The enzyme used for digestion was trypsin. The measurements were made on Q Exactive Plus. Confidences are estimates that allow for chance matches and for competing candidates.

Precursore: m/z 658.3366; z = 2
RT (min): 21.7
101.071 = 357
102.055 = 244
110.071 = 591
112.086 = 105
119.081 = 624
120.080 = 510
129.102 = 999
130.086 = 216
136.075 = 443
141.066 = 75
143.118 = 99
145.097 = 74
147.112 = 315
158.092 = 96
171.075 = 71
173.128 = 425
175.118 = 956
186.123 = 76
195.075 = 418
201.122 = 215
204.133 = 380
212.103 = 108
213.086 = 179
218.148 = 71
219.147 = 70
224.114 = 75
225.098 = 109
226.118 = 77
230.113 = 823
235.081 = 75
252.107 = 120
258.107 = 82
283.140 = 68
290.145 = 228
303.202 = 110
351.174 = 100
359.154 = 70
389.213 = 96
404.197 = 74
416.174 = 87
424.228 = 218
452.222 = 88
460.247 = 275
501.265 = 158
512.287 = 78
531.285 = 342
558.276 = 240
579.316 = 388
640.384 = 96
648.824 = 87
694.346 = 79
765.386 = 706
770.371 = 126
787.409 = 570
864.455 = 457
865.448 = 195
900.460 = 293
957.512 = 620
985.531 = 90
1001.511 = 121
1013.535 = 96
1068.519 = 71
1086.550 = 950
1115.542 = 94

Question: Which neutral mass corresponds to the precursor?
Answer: That works out to 1314.659 Da: (m/z − 1.00728) × 2.

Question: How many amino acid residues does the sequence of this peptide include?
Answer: Residues: 12.

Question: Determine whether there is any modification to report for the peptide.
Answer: No.

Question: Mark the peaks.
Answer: 175.12: y1; 290.15: y2; 389.21: y3; 460.25: y4; 531.29: y5; 787.41: y7; 957.51: y9; 1086.55: y10; 230.11: b2; 359.15: b3; 416.17: b4; 158.09: y1-NH3; 770.37: y7-NH3; 212.10: b2-H2O; 213.09: b2-NH3; 101.07: imm(Q); 102.06: imm(E); 112.09: imm(R-NH3)

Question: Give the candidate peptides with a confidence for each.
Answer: TQEGLQQAAVDR [99%]

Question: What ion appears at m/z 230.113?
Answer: m/z 230.113 is assigned as b2, that is, the first 2 residues (TQ), charge 1+.

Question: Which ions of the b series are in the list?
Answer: b2, b3 and b4.

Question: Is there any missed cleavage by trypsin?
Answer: No site was missed.

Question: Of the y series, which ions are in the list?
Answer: y1, y2, y3, y4, y5, y7, y9 and y10.